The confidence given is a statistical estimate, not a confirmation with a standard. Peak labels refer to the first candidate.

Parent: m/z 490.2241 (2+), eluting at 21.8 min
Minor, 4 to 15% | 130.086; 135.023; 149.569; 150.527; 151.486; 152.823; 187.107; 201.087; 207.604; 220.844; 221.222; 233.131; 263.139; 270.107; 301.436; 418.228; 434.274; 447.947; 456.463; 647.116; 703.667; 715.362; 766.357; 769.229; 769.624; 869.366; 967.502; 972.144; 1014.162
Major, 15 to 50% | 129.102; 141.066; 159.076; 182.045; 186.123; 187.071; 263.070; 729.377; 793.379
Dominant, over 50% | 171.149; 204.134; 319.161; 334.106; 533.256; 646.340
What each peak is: 204.134: y2 +GK; 319.161: y3 +D; 418.228: y4 +V; 533.256: y5 +D; 646.340: y6 +I; 793.379: y7 +M(ox); 187.071: b2 +AD; 334.106: b3 +M(ox); 129.102: y1-H2O; 130.086: y1-NH3; 186.123: y2-H2O; 187.107: y2-NH3; 729.377: y7-CH4SO; 270.107: b3-CH4SO; 159.076: a2; 263.070: internal DM(ox)
Candidate: ADM(ox)IDVDGK [99%]
PTMs: oxidation on M3; Calculated monoisotopic mass: 978.4328 Da; Explained intensity: 61%; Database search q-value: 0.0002; Organism: Candidatus Thiodictyon; Neutral mass: 978.434 Da; Order not fixed by the main ion series: A1-D2, G8-K9

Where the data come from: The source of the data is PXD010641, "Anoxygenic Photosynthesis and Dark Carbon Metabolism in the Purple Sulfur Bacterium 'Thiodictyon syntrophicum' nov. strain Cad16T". Organism of origin: Candidatus Thiodictyon syntrophicum str. Cad16. Digestion: trypsin. Recorded with HCD fragmentation (instrument: Q Exactive).